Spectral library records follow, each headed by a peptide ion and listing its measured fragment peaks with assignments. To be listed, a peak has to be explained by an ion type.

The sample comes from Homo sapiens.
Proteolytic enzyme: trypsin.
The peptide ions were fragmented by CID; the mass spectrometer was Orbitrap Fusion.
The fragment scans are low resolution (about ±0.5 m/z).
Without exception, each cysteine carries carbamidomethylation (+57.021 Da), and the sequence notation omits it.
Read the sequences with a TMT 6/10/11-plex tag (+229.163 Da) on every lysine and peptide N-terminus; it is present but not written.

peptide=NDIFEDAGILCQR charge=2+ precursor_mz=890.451
[459.2, 34] = b2
[463.4, 9] = y3
[572.3, 14] = b3
[576.3, 17] = y4
[719.3, 10] = b4
[729.3, 9] = y6-NH3
[746.5, 16] = y6
[817.3, 100] = y7
[848.5, 22] = b5
[881.5, 38] = precursor-H2O^2
[932.2, 18] = y8
[946.2, 6] = b6-NH3
[963.4, 94] = b6
[1034.4, 9] = b7
[1061.4, 25] = y9
[1208.3, 24] = y10
[1209.4, 10] = y10 13C
[1317.5, 11] = b10
[1321.5, 34] = y11
[1436.7, 6] = y12
Conf.: firm

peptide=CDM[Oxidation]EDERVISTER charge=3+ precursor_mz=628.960
[430.9, 9] = y7^2
[486.3, 6] = y8-H2O^2
[495.4, 100] = y8^2
[505.3, 7] = b2
[552.9, 7] = y9^2
[690.9, 9] = y11^2
[855.8, 12] = b12^2
[896.1, 21] = b5
[897.2, 5] = b5 13C
Conf.: firm

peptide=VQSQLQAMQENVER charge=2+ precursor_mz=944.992
[301.3, 17] = a1
[329.3, 29] = b1
[457.3, 33] = b2
[500.3, 10] = y4-NH3
[516.3, 7] = a3
[517.3, 37] = y4
[544.3, 19] = b3
[644.4, 13] = a4
[646.3, 15] = y5
[654.2, 7] = b4-H2O
[672.3, 53] = b4
[673.1, 9] = b4 13C
[757.5, 18] = a5
[771.7, 6] = y13-H2O^2
[774.3, 24] = y6
[785.3, 55] = b5
[885.3, 6] = a6
[905.4, 38] = y7
[913.5, 100] = b6
[936.2, 79] = precursor-H2O^2
[976.3, 66] = y8
[984.3, 57] = b7
[985.5, 9] = b7 13C
[1104.4, 63] = y9
[1115.6, 52] = b8
[1217.3, 55] = y10
[1218.3, 8] = y10 13C
[1328.6, 12] = y11-NH3
[1345.5, 26] = y11
[1346.4, 9] = y11 13C
[1372.7, 45] = b10
[1373.7, 6] = b10 13C
[1432.7, 60] = y12
[1433.6, 14] = y12 13C
[1486.8, 12] = b11
[1542.8, 8] = y13-H2O
[1560.8, 85] = y13
[1561.8, 19] = y13 13C
[1585.8, 14] = b12
[1697.9, 7] = b13-NH3
[1714.9, 49] = b13
[1715.9, 14] = b13 13C
Conf.: firm

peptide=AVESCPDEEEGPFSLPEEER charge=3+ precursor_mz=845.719
[659.3, 100] = y5
[660.2, 34] = y5 13C
[679.3, 9] = b10-H2O^2
[716.6, 9] = b11^2
[772.3, 23] = y6
[773.3, 10] = y6 13C
[776.2, 40] = b5
[859.2, 18] = y7
[882.3, 21] = b14^2
[930.1, 76] = b15-H2O^2
[1117.2, 11] = b8
[1246.3, 9] = b9
[1375.5, 15] = b10
[1376.6, 13] = b10 13C
[1432.6, 13] = b11
[1433.6, 13] = b11 13C
Conf.: firm

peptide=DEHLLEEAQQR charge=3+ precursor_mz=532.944
[306.3, 61] = b3^2
[345.2, 24] = b1
[362.8, 100] = b4^2
[419.2, 40] = b5^2
[431.3, 15] = y3
[483.9, 70] = b6^2
[502.3, 36] = y4
[548.5, 32] = b7^2
[583.9, 17] = b8^2
[611.3, 85] = b3
[612.4, 15] = b3 13C
[627.0, 21] = y10^2
[631.3, 41] = y5
[647.9, 11] = b9^2
[724.3, 20] = b4
[760.3, 77] = y6
[873.5, 59] = y7
Conf.: firm

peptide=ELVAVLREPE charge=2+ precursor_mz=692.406
[359.2, 31] = b1
[472.4, 28] = b2
[642.4, 63] = b4
[683.6, 100] = precursor-H2O^2
[813.3, 47] = y7
[894.3, 24] = y8-H2O
[912.5, 44] = y8
[1025.4, 34] = y9
Conf.: firm